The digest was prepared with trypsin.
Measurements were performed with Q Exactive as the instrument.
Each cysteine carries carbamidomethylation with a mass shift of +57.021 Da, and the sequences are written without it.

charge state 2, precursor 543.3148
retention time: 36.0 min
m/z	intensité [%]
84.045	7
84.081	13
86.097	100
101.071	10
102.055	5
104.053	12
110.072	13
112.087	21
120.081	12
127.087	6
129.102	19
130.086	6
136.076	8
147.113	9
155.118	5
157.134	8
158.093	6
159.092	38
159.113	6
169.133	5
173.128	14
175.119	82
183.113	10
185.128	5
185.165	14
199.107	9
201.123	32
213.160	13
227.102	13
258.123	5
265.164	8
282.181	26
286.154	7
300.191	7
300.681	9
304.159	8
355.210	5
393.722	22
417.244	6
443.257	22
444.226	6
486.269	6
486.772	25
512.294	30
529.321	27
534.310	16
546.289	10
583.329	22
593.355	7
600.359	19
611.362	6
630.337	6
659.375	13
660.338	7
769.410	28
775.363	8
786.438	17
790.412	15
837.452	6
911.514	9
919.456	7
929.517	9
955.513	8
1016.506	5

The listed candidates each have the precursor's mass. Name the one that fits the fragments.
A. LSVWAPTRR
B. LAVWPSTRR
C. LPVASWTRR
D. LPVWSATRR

Option: A; peptide: LSVWAPTRR. b and y ions with a match: 13 for A, 4 for B, 3 for C and 4 for D.

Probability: 99%
Explained peaks: L/I immonium at 86.097, R-NH3 immonium at 112.087, y1-NH3+ at 158.093, W immonium at 159.092, a2+ at 173.128, y1+ at 175.119, b2-H2O+ at 183.113, internal PT at 199.107, b2+ at 201.123, internal WA at 258.123, y4++ at 265.164, b3-H2O+ at 282.181, internal VW at 286.154, b3+ at 300.191, y5++ at 300.681, internal PTR at 355.210, y6++ at 393.722, y7++ at 443.257, internal SVWA at 444.226, b4+ at 486.269, y8++ at 486.772, y4-NH3+ at 512.294, y4+ at 529.321, precursor-H2O++ at 534.310, y5-NH3+ at 583.329, y5+ at 600.359, y6-NH3+ at 769.410, y6+ at 786.438, b8+ at 911.514, y8-NH3+ at 955.513